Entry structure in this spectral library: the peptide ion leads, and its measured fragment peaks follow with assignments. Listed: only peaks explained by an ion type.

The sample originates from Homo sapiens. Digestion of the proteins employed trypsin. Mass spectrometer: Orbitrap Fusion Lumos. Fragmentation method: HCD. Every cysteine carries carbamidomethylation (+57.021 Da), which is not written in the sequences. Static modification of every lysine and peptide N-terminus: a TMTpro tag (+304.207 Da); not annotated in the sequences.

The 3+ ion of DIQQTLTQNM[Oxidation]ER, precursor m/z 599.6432
mz 175.12 intens 140 <y1+>, mz 212.10 intens 140 <internal-QT-H2O>, mz 230.11 intens 77 <internal-QT>, mz 304.16 intens 68 <y2+>, mz 305.21 intens 35 <cleaved tag>, mz 420.24 intens 975 <b1+>, mz 451.20 intens 38 <y3+>, mz 501.24 intens 183 <y4-CH4SO+>, mz 505.33 intens 116 <a2+>, mz 533.33 intens 951 <b2+>
mz 565.24 intens 228 <y4+>, mz 629.30 intens 205 <y5-CH4SO+>, mz 633.39 intens 62 <a3+>, mz 661.38 intens 999 <b3+>, mz 676.27 intens 47 <y5-NH3+>, mz 693.30 intens 219 <y5+>, mz 730.35 intens 818 <y6-CH4SO+>, mz 761.45 intens 46 <a4+>, mz 772.42 intens 39 <b4-NH3+>, mz 789.44 intens 226 <b4+>
mz 794.35 intens 539 <y6+>, mz 843.43 intens 397 <y7-CH4SO+>, mz 872.48 intens 187 <b5-H2O+>, mz 890.49 intens 113 <b5+>, mz 907.43 intens 225 <y7+>, mz 944.48 intens 309 <y8-CH4SO+>, mz 1008.48 intens 170 <y8+>, mz 1072.54 intens 127 <y9-CH4SO+>, mz 1136.54 intens 49 <y9+>
Match confidence: very strong

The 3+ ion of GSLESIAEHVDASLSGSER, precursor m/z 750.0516
mz 110.07 intens 640 <immonium H>, mz 175.12 intens 187 <y1+>, mz 209.14 intens 126 <internal-HV-CO>, mz 237.13 intens 88 <internal-HV>, mz 249.10 intens 55 <internal-EH-H2O>, mz 267.11 intens 63 <internal-EH>, mz 338.15 intens 63 <internal-AEH>, mz 448.22 intens 59 <y4+>, mz 449.27 intens 84 <b2+>, mz 518.22 intens 41 <y5-NH3+>
mz 535.25 intens 123 <y5+>, mz 562.35 intens 153 <b3+>, mz 579.28 intens 150 <y11++>, mz 579.78 intens 191 <y11++ M+1>, mz 614.83 intens 220 <b9++>, mz 648.33 intens 89 <y6+>, mz 664.36 intens 78 <b10++>, mz 679.32 intens 37 <y13++>, mz 691.40 intens 257 <b4+>, mz 721.88 intens 150 <b11++>
mz 735.36 intens 200 <y7+>, mz 744.38 intens 82 <p-NH3+++>, mz 757.40 intens 45 <b12++>, mz 757.90 intens 54 <b12++ M+1>, mz 760.42 intens 250 <b5-H2O+>, mz 778.43 intens 528 <b5+>, mz 791.91 intens 44 <b13-H2O++>, mz 806.40 intens 545 <y8+>, mz 863.52 intens 59 <a6+>, mz 873.50 intens 80 <b6-H2O+>
mz 891.51 intens 206 <b6+>, mz 903.42 intens 42 <y9-H2O+>, mz 921.43 intens 999 <y9+>, mz 962.55 intens 256 <b7+>, mz 1020.50 intens 712 <y10+>, mz 1063.60 intens 77 <a8+>, mz 1091.59 intens 632 <b8+>, mz 1140.54 intens 39 <y11-NH3+>, mz 1157.55 intens 288 <y11+>, mz 1286.60 intens 129 <y12+>
mz 1287.60 intens 136 <y12+ M+1>, mz 1357.63 intens 150 <y13+>, mz 1358.64 intens 188 <y13+ M+1>, mz 1557.75 intens 39 <y15+>, mz 1558.75 intens 48 <y15+ M+1>
Match confidence: very strong

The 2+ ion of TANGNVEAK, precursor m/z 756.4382
mz 305.21 intens 329 <cleaved tag>, mz 378.27 intens 128 <a1+>, mz 406.26 intens 709 <b1+>, mz 433.31 intens 112 <y1-H2O+>, mz 449.31 intens 80 <a2+>, mz 451.32 intens 888 <y1+>, mz 477.30 intens 377 <b2+>, mz 522.36 intens 776 <y2+>, mz 591.34 intens 417 <b3+>, mz 633.39 intens 112 <y3-H2O+>
mz 648.37 intens 218 <b4+>, mz 651.40 intens 693 <y3+>, mz 734.42 intens 140 <a5+>, mz 747.43 intens 340 <p-H2O++>, mz 747.93 intens 727 <p-NH3++>, mz 750.47 intens 302 <y4+>, mz 762.41 intens 715 <b5+>, mz 833.48 intens 245 <a6+>, mz 861.48 intens 742 <b6+>, mz 864.51 intens 189 <y5+>
mz 921.53 intens 430 <y6+>, mz 962.52 intens 72 <a7+>, mz 973.49 intens 98 <b7-NH3+>, mz 990.52 intens 999 <b7+>, mz 1035.58 intens 332 <y7+>, mz 1044.53 intens 95 <b8-NH3+>, mz 1061.56 intens 578 <b8+>, mz 1106.61 intens 399 <y8+>
Match confidence: very strong

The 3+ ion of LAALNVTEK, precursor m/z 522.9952
mz 228.13 intens 64 <internal-LN>, mz 281.68 intens 44 <y2-H2O++>, mz 305.21 intens 63 <cleaved tag>, mz 341.21 intens 23 <y3++>, mz 390.30 intens 34 <a1+>, mz 418.30 intens 136 <b1+>, mz 451.32 intens 531 <y1+>, mz 489.34 intens 351 <b2+>, mz 532.38 intens 40 <a3+>, mz 560.37 intens 999 <b3+>
mz 562.35 intens 82 <y2-H2O+>, mz 580.36 intens 404 <y2+>, mz 645.46 intens 43 <a4+>, mz 663.40 intens 24 <y3-H2O+>, mz 673.46 intens 476 <b4+>, mz 681.41 intens 554 <y3+>, mz 759.51 intens 55 <a5+>, mz 780.48 intens 58 <y4+>, mz 787.50 intens 640 <b5+>, mz 886.57 intens 36 <b6+>
mz 894.52 intens 21 <y5+>
Match confidence: very strong

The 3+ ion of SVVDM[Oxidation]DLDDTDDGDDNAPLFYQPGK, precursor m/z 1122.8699
mz 358.21 intens 104 <internal-PLF>, mz 451.32 intens 98 <y1+>, mz 491.32 intens 83 <b2+>, mz 508.34 intens 80 <y2+>, mz 590.38 intens 116 <b3+>, mz 605.39 intens 999 <y3+>, mz 705.41 intens 117 <b4+>, mz 716.43 intens 134 <y4-NH3+>, mz 733.45 intens 73 <y4+>, mz 896.52 intens 113 <y5+>
mz 967.47 intens 129 <b6+>, mz 1043.58 intens 61 <y6+>, mz 1080.56 intens 105 <b7+>, mz 1195.58 intens 95 <b8+>, mz 1253.72 intens 143 <y8+>, mz 1310.61 intens 79 <b9+>
Match confidence: very strong